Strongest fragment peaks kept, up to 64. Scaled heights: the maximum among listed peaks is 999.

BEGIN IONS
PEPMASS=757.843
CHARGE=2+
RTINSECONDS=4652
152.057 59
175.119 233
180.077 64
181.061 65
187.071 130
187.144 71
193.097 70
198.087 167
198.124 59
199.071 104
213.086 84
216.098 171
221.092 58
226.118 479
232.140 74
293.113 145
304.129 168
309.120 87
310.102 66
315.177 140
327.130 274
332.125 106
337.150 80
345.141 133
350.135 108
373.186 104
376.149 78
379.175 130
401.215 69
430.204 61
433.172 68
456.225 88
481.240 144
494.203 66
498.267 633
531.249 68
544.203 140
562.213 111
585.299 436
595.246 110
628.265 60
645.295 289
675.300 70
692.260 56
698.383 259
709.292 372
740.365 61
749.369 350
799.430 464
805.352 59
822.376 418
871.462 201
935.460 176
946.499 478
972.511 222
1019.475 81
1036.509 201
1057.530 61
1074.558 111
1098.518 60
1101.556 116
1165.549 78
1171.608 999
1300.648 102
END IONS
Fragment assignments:
- y1, 175.119
- b2, 187.071
- y2, 232.140
- y3-CH4SO, 315.177
- b3-H2O, 332.125
- b3, 350.135
- y3, 379.175
- y4-CH4SO, 430.204
- y4, 494.203
- y5-CH4SO, 531.249
- b5-H2O, 562.213
- y5, 595.246
- y6-CH4SO, 645.295
- b6-H2O, 675.300
- y6-NH3, 692.260
- y6, 709.292
- y7-NH3, 805.352
- y7, 822.376
- y8-CH4SO, 871.462
- y8, 935.460
- y9-CH4SO, 972.511
- y9-NH3, 1019.475
- y9, 1036.509
- y10-CH4SO, 1101.556
- y10, 1165.549
Suggested sequence: EGYETLLNTDM[Oxidation]GR [0.99]
Modified residues: oxidation on M11
Formula: C62H99N17O25S
Explained intensity: 34%
Backbone bonds with an ion: 11 of 12
From protein: Xylose isomerase (xylA, Q5LV46)
Species: Ruegeria pomeroyi
Neutral mass: 1513.671 Da
Order not fixed by the main ion series: E1-G2
Apparently also in the isolation window: QSEPQFTLSPPER, 2+, precursor 758.37. Ions: b2 216.098, b3 345.141, y3 401.215, y4 498.267, y5 585.299, y6 698.383, y7 799.430, y8 946.499, y9 1074.558, y10 1171.608, y11 1300.648

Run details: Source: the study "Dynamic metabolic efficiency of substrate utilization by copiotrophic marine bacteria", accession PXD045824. The study's record names Alteromonas macleodii and Ruegeria pomeroyi DSS-3. The proteins had been digested by trypsin. Acquisition was done on Orbitrap Fusion.